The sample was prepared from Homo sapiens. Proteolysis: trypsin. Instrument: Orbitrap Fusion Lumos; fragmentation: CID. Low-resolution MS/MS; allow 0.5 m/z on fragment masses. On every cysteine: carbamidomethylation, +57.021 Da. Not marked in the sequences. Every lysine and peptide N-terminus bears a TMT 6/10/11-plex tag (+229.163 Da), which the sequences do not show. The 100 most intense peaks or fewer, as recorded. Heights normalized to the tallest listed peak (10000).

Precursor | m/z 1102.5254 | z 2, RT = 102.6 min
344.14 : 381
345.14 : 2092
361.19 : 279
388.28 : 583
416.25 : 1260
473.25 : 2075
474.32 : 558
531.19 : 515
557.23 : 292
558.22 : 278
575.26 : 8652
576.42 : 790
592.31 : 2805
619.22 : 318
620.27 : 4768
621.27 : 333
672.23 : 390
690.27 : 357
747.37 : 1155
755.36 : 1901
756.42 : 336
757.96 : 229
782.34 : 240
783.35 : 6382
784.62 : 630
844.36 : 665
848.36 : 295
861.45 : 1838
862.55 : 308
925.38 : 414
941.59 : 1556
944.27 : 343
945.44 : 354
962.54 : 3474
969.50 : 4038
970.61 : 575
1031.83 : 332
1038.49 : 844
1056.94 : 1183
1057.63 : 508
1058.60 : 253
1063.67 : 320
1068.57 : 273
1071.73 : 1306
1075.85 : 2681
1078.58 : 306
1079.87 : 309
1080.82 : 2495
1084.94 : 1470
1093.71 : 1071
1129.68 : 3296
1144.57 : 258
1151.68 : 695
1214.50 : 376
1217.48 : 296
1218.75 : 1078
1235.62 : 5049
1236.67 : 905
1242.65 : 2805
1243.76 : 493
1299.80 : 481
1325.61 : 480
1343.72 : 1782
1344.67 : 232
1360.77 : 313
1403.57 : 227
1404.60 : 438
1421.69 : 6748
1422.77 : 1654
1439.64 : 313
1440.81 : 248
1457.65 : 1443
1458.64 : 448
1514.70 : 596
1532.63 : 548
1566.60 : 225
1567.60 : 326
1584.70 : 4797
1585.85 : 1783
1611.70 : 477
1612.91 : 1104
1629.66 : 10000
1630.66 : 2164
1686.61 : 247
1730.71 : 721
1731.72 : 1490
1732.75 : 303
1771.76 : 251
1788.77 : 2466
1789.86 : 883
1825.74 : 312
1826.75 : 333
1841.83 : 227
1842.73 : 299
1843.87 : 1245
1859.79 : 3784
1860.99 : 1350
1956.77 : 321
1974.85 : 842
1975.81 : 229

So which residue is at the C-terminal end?
Arginine (R)

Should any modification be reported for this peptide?
None to report.

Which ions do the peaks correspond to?
ion	m/z
y2-NH3	344.14
b1	345.14
y2	361.19
a2	388.28
b2	416.25
b3	473.25
y4-H2O	557.23
y4	575.26
y4 isotope	576.42
a4	592.31
b4	620.27
b4 isotope	621.27
y5	690.27
y6	747.37
a5	755.36
b5	783.35
y7-NH3	844.36
y7	861.45
y7 isotope	862.55
a6	941.59
y8-NH3	945.44
y8	962.54
b6	969.50
b6 isotope	970.61
y9-H2O	1057.63
y9	1075.85
precursor-H2O++	1093.71
b7	1129.68
y10-H2O	1217.48
y10	1235.62
y10 isotope	1236.67
b8	1242.65
b8 isotope	1243.76
b9-H2O	1325.61
b9	1343.72
b9 isotope	1344.67
y11-H2O	1403.57
y11-NH3	1404.60
y11	1421.69
y11 isotope	1422.77
b10-H2O	1439.64
b10-H2O isotope	1440.81
b10	1457.65
b10 isotope	1458.64
b11	1514.70
y12-H2O	1566.60
y12	1584.70
y12 isotope	1585.85
b12-H2O	1611.70
b12	1629.66
b12 isotope	1630.66
b13	1730.71
y13	1731.72
y13 isotope	1732.75
y14-NH3	1771.76
y14	1788.77
y14 isotope	1789.86
b14-H2O	1825.74
y15-H2O	1841.83
b14	1843.87
y15	1859.79
y15 isotope	1860.99

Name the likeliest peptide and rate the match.
DAGFYWCLTNGDTLWR 99%